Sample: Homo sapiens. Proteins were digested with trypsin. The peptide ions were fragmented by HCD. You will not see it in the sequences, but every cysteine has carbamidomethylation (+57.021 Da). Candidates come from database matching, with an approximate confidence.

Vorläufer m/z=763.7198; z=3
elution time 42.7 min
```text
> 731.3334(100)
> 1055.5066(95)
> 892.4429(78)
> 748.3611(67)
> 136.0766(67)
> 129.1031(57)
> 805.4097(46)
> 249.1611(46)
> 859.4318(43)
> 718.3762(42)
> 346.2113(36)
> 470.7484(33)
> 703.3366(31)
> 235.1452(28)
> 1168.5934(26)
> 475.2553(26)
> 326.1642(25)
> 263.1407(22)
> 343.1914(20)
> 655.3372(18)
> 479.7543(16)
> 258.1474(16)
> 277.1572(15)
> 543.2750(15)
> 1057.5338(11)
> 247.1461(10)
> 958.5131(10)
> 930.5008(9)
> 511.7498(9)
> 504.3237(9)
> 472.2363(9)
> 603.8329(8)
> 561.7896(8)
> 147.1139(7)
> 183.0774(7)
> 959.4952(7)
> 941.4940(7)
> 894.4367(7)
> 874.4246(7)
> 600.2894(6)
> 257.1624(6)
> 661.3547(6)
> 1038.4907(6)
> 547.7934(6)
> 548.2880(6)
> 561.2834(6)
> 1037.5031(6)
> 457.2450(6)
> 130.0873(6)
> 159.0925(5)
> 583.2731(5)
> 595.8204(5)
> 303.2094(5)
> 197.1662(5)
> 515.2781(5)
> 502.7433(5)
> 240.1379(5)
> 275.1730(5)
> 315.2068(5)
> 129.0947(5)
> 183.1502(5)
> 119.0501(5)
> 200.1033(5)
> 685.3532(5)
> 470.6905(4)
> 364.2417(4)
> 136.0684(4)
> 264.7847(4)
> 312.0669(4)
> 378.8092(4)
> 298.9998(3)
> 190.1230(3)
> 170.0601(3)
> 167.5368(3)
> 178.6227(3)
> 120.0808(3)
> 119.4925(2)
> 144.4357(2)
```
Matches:
- WREAGMKVYIYSSGSVEAQK (near certain, 99%)
PTMs: none | Molecular formula: C102H157N27O31S | Error: +5.1 ppm | Intensity explained: 78% | Source protein: Enolase-phosphatase E1 (ENOPH1, Q9UHY7) | Position in protein: 142-161 | Taxon: Homo sapiens | Measured neutral mass: 2288.138 Da | Residues whose order the peaks leave open: W1-R2, S15-V16
Peak labels: 129.1031 [y1-18], 130.0873 [y1-17], 136.0766 [immonium Y], 147.1139 [y1], 159.0925 [immonium W], 200.1033 [int. AQ], 235.1452 [int. VY-28], 249.1611 [int. YI-28], 257.1624 [y2-18], 258.1474 [y2-17], 263.1407 [int. VY], 275.1730 [y2], 277.1572 [int. YI], 326.1642 [b2-17], 343.1914 [b2], 346.2113 [y3], 457.2450 [y4-18], 470.7484 [b8-18(2+)], 472.2363 [b3], 475.2553 [y4], 479.7543 [b8(2+)], 504.3237 [int. KVYI], 515.2781 [a4], 543.2750 [b4], 561.2834 [b9(2+)], 561.7896 [b9(2+) 13C], 583.2731 [b5-17], 600.2894 [b5], 661.3547 [y6], 703.3366 [a6], 718.3762 [y7], 731.3334 [b6], 805.4097 [y8], 859.4318 [b7], 874.4246 [y9-18], 892.4429 [y9], 1037.5031 [y10-18], 1038.4907 [y10-17], 1055.5066 [y10], 1168.5934 [y11]